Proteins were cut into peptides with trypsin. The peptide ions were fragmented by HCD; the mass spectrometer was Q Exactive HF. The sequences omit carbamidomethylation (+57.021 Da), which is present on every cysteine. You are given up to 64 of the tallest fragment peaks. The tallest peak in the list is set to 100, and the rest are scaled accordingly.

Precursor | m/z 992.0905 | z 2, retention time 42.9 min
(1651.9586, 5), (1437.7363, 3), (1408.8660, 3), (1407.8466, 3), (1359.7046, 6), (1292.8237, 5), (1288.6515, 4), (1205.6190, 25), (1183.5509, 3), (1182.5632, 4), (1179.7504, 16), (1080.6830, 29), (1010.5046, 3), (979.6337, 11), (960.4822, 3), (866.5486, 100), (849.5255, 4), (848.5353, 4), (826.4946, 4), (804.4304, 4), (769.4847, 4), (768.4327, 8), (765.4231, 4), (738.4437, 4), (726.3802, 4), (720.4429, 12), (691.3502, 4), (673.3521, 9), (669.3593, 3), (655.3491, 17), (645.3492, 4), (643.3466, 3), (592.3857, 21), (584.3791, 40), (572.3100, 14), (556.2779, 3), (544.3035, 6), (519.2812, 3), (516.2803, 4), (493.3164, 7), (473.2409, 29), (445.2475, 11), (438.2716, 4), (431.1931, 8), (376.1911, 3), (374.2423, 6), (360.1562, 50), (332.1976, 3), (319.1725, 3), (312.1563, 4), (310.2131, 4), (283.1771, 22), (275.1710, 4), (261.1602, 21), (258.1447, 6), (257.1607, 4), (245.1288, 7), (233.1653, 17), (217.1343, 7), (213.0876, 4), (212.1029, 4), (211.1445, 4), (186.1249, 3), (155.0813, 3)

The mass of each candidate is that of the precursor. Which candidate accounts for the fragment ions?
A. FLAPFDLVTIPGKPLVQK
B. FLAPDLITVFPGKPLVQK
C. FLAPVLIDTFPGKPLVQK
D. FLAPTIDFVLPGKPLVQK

Which one? A, FLAPFDLVTIPGKPLVQK.

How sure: 99%
Fragment ions: 275.1710 y2; 374.2423 y3; 584.3791 y5; 769.4847 y7; 866.5486 y8; 979.6337 y9; 1080.6830 y10; 1179.7504 y11; 1292.8237 y12; 1407.8466 y13; 1651.9586 y15; 826.4946 y15²⁺; 261.1602 b2; 332.1976 b3; 691.3502 b6; 804.4304 b7; 257.1607 y2-H2O; 258.1447 y2-NH3; 849.5255 y8-NH3; 233.1653 a2; 155.0813 internal-PG; 186.1249 internal-GK; 211.1445 internal-IP; 217.1343 internal-PF-CO; 245.1288 internal-PF; 283.1771 internal-PGK; 310.2131 internal-PLV; 360.1562 internal-PFD; 431.1931 internal-APFD; 438.2716 internal-PLVQ; 473.2409 internal-PFDL; 493.3164 internal-PGKPL; 572.3100 internal-PFDLV; 592.3857 internal-PGKPLV; 673.3521 internal-PFDLVT